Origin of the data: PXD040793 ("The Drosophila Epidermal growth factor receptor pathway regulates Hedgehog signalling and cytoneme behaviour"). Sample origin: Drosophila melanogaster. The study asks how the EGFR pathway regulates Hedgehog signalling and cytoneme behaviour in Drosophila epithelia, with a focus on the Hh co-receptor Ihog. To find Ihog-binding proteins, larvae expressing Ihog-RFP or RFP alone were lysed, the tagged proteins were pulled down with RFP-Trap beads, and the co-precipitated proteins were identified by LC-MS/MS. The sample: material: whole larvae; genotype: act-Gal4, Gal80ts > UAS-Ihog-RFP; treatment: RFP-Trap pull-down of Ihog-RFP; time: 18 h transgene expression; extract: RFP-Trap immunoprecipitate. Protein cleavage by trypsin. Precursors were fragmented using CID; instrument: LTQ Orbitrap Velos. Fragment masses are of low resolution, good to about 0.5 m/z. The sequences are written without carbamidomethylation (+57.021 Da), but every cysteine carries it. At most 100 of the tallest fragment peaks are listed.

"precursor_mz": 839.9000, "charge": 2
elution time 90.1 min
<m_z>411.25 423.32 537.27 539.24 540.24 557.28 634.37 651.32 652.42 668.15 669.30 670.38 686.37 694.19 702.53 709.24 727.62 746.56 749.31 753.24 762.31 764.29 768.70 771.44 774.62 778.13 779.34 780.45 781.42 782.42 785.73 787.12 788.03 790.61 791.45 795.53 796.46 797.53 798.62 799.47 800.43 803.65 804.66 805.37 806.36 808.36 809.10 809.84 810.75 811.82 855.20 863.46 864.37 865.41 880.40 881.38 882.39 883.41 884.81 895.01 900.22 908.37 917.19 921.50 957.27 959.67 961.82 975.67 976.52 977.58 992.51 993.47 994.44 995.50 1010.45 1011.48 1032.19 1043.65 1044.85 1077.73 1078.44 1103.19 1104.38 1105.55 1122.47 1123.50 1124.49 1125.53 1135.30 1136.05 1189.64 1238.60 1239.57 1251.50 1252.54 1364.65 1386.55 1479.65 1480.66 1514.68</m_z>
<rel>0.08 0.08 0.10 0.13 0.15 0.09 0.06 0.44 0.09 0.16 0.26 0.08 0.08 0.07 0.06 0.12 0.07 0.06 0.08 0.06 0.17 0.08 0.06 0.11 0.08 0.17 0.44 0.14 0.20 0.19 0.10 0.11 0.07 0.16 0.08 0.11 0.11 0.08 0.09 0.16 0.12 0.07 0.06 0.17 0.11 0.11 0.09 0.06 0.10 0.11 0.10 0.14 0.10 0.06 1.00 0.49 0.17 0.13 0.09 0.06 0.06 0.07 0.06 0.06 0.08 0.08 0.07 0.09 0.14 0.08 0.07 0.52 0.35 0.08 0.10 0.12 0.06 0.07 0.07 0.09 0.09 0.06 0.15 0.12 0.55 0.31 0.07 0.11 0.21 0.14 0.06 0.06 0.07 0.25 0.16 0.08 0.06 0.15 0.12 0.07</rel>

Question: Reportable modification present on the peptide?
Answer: None.

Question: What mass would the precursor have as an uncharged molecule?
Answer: It is 1677.785 Da, since (m/z − 1.00728) × 2 gives that value.

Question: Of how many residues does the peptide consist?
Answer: 14 residues long.

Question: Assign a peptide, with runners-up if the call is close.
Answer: QADLEELTQNNFEK
How sure: 99%

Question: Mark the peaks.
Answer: y7 (880.40) | y9 (1122.47) | y8 (993.47) | y7 isotope (881.38) | y5 (651.32) | y6 (779.34) | y8 isotope (994.44) | y9 isotope (1123.50) | b6-NH3 (669.30) | y10 (1251.50) | b7-H2O (781.42) | y6-NH3 (762.31) | b7 (799.47) | y10 isotope (1252.54) | b5-NH3 (540.24) | y12 (1479.65) | y6 isotope (780.45) | b5-H2O (539.24) | y12 isotope (1480.66) | b9-NH3 (1011.48) | b10-NH3 (1125.53) | y4 (537.27) | b9-H2O (1010.45) | b5 (557.28) | y5 isotope (652.42) | y11 (1364.65) | b4-NH3 (411.25) | b6-NH3 isotope (670.38) | y3 (423.32) | b6 (686.37) | b13-H2O (1514.68) | b11-NH3 (1239.57) | b12-NH3 (1386.55) | b11-H2O (1238.60)

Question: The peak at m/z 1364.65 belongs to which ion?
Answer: m/z 1364.65 represents y11, namely the last 11 residues (LEELTQNNFEK), charge 1+.

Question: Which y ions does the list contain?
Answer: y3, y4, y5, y6, y7, y8, y9, y10, y11 and y12.

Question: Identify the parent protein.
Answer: FGGY carbohydrate kinase domain-containing protein (Dmel\CG11594, Q9VZJ8), residues 204 to 217; the same sequence is also encoded elsewhere (other genes: 1).

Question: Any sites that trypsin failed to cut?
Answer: Missed cleavages: none.